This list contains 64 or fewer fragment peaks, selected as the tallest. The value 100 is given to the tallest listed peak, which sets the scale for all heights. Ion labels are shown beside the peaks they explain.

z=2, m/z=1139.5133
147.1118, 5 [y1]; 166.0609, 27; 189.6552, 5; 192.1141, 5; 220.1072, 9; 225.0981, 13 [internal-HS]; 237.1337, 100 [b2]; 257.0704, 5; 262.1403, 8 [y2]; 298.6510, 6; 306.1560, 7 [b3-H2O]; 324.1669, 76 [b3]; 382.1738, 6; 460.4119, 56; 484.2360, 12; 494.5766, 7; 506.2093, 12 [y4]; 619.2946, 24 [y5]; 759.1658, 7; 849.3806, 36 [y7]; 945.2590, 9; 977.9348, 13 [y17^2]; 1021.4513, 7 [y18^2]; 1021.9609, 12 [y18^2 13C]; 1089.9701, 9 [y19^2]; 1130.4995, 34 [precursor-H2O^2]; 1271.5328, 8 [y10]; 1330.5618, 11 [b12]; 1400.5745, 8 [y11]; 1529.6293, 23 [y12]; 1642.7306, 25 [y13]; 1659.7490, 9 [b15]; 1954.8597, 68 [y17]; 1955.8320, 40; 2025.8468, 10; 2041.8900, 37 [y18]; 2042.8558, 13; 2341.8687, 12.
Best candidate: VHSPSGALEEC(+57.02)YVTEIDQ(+0.98)DK
P(correct): 0.99
Next best: none
Modified residues: carbamidomethylation on C11 and deamidation on Q18 | Formula: C96H148N24O38S | Theoretical neutral mass: 2277.0107 Da | Precursor mass error: +0.6 ppm | Intensity explained: 70% | Backbone bonds with an ion: 13 of 19 | Protein: Filamin-A (FLNA, P21333) | Neutral mass: 2277.012 Da | Order taken from the database: P4-A7, C11-Y12, T14-E15, D17-Q18

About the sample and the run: The material is from Homo sapiens. Protease used: trypsin. These are HCD spectra.